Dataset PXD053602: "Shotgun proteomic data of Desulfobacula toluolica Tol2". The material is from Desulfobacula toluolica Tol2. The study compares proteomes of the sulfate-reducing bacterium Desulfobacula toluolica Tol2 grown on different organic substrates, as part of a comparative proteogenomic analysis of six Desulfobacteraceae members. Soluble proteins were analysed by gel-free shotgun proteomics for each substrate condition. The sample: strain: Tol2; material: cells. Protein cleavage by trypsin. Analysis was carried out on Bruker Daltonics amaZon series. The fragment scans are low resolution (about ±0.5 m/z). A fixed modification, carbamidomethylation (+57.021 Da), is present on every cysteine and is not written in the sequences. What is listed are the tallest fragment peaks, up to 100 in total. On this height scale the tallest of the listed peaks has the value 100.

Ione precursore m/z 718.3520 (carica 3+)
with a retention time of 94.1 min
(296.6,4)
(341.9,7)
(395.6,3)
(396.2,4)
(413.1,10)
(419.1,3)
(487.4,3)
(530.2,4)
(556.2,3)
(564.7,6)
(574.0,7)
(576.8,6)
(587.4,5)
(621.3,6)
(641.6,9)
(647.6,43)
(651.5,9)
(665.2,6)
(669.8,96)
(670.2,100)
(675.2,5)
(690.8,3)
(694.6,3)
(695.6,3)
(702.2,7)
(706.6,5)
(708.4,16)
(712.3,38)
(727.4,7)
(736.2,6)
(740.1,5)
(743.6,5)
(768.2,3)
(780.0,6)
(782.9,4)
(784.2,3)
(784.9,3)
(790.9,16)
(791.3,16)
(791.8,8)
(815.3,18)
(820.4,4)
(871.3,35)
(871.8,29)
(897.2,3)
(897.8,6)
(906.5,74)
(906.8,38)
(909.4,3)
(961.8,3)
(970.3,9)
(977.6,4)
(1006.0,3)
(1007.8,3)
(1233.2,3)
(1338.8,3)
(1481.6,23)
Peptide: AAAQACEIPLYQHLGGINAR (very strong)
Mods: only the fixed ones
Molecular formula: C93H149N29O28S
Calculated monoisotopic mass: 2152.0848 Da
Error: -23.5 ppm
Intensity explained: 52%
Protein: Enolase (eno, K0N7R0)
Organism: Desulfobacula toluolica
Residues the ladder does not order: Y11-Q12, L14-G15, G16-R20
Peak assignments: b5-NH3 at 396.2; b5 at 413.1; y8++ at 419.1; y5 at 530.2; y10++ at 564.7; y11++ at 621.3; y17+++ at 647.6; y12++ at 670.2; b7 at 702.2; precursor-H2O+++ at 712.3; b13++ at 727.4; y14++ at 791.3; b8 at 815.3; y8-NH3 at 820.4; y15++ at 871.3; y16++ at 906.5; y17++ at 970.3; y18++ at 1006.0; y12 at 1338.8